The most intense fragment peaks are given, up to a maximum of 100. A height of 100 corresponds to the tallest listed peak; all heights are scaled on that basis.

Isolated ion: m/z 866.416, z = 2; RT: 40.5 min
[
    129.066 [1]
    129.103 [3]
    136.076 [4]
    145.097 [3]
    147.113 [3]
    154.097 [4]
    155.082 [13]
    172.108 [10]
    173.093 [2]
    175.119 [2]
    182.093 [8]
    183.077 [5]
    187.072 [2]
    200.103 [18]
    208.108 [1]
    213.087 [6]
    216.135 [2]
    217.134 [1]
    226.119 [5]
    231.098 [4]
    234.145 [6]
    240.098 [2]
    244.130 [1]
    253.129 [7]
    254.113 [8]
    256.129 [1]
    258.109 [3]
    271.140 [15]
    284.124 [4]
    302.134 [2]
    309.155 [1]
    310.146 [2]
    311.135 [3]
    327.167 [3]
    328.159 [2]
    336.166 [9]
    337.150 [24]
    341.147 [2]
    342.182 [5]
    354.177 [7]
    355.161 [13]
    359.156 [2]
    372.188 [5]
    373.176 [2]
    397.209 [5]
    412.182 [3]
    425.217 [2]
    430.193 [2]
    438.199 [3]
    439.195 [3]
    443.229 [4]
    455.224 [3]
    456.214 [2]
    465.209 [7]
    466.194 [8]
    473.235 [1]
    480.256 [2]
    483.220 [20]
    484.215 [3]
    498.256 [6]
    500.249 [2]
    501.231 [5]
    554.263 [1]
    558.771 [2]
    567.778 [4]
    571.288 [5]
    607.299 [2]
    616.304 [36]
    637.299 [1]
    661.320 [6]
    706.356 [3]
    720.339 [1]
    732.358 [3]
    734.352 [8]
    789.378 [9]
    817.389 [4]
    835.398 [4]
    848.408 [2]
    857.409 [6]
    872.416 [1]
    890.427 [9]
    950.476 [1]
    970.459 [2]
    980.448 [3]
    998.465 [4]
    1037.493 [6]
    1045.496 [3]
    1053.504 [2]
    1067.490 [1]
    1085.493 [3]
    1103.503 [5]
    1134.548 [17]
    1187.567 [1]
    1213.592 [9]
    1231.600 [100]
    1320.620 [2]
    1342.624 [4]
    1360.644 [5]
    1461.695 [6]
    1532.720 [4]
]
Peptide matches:
1) QAATEPPFTGAYTYSK | secure
Mods: none; Formula: C79H114N18O26; Intensity explained: 74%; Protein match: Peptide methionine sulfoxide reductase MsrB (msrB, Q0RJ96); Neutral mass: 1730.817 Da
Fragment assignments: 129.07 int. GA, 129.10 y1-H2O, 136.08 imm. Y, 145.10 int. AT-CO, 147.11 y1, 155.08 int. AT-H2O, 172.11 a2, 173.09 int. AT, 182.09 b2-H2O, 183.08 b2-NH3, 200.10 b2, 213.09 int. TE-H2O, 216.14 y2-H2O, 226.12 int. AAT-H2O, 231.10 int. TE, 234.15 y2, 244.13 int. AAT, 253.13 b3-H2O, 254.11 b3-NH3, 271.14 b3, 284.12 int. ATE-H2O, 302.13 int. ATE, 342.18 int. PPF, 354.18 b4-H2O, 355.16 b4-NH3, 372.19 b4, 397.21 y3, 443.23 int. PPFT, 473.24 a5, 483.22 b5-H2O, 498.26 y4, 500.25 int. PPFTG, 501.23 b5, 558.77 y10-H2O²⁺, 567.78 y10²⁺, 571.29 int. PPFTGA, 607.30 y11-H2O²⁺, 616.30 y11²⁺, 637.30 int. PFTGAY, 661.32 y5, 732.36 y6, 789.38 y7, 857.41 prec-H2O²⁺, 872.42 y8-H2O, 890.43 y8, 1037.49 y9, 1053.50 b11-H2O, 1134.55 y10, 1213.59 y11-H2O, 1231.60 y11, 1342.62 y12-H2O, 1360.64 y12, 1461.70 y13, 1532.72 y14

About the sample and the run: The sample was obtained from Frankia alni ACN14a. Proteolytic enzyme: trypsin. Spectra from Q Exactive.